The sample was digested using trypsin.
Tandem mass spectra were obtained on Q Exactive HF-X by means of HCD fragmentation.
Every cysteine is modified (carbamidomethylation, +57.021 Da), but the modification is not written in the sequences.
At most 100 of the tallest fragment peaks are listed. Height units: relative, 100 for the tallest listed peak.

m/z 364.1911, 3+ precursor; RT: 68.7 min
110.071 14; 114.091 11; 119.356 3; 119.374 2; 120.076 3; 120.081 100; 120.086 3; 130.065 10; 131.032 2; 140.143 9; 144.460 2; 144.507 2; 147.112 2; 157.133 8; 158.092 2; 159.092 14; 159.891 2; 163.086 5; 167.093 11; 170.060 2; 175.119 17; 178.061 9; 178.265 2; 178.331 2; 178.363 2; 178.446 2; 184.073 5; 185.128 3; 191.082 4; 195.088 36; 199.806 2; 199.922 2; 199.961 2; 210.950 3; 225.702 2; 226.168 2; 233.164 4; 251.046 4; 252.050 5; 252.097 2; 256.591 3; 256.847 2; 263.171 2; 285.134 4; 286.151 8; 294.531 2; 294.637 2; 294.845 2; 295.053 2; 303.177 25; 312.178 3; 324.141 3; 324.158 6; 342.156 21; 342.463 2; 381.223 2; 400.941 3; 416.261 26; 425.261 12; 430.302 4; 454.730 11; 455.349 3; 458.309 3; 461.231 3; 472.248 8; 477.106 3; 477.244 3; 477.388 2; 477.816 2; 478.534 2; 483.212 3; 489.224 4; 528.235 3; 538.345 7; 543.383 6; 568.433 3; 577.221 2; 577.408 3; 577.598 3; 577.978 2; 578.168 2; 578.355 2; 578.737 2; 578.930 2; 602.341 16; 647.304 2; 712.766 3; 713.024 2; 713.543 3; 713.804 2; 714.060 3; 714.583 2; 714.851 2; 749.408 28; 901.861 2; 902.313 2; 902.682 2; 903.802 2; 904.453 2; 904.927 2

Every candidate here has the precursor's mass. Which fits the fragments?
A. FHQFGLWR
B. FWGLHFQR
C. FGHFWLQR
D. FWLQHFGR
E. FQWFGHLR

Answer: C
Matched fragment ions of the b and y series: 3 for A, 3 for B, 8 for C, 2 for D and 3 for E.

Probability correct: 0.99
What each peak is: 175.119 is y1, 303.177 is y2, 416.261 is y3, 602.341 is y4, 749.408 is y5, 472.248 is y7++, 342.156 is b3, 489.224 is b4, 158.092 is y1-NH3, 286.151 is y2-NH3, 324.141 is b3-H2O, 461.231 is a4, 167.093 is GH-CO internal, 195.088 is GH internal, 285.134 is HF internal, 528.235 is GHFW internal, 110.071 is immonium H, 120.081 is immonium F, 159.092 is immonium W